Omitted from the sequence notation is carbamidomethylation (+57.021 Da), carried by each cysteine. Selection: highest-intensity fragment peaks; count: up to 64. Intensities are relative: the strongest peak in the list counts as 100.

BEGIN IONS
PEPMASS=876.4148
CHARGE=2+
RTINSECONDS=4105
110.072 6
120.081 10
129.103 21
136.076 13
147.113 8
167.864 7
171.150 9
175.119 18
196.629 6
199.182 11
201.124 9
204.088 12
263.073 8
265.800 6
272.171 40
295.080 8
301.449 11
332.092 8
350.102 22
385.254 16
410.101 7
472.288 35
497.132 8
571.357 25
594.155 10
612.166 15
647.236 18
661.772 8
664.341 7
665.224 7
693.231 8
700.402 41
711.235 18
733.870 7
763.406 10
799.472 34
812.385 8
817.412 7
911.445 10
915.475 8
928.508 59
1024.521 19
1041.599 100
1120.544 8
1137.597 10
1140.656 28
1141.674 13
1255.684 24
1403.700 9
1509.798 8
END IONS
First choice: SDM[Oxidation]M[Oxidation]DVLEVEVSLPR
Conf.: confident, 99%
Precursor error: +1.9 ppm; Share of listed intensity explained: 66%; Cleavages seen: 12 of 14; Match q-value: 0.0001; Taxon: Danio rerio
Assignments: 175.12 y1, 201.12 int. SL, 272.17 y2, 295.08 int. M[Oxidation]M[Oxidation], 332.09 b3-H2O, 350.10 b3, 385.25 y3, 472.29 y4, 497.13 b4, 571.36 y5, 594.16 b5-H2O, 612.17 b5, 647.24 b6-CH4SO, 693.23 b6-H2O, 700.40 y6, 711.24 b6, 799.47 y7, 928.51 y8, 1041.60 y9, 1140.66 y10, 1255.68 y11

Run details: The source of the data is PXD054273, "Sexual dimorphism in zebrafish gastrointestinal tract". Source organism: Danio rerio. Experimental condition: material: gastrointestinal tract. The digest was prepared with trypsin. Tandem mass spectra were obtained on Q Exactive HF by means of HCD fragmentation.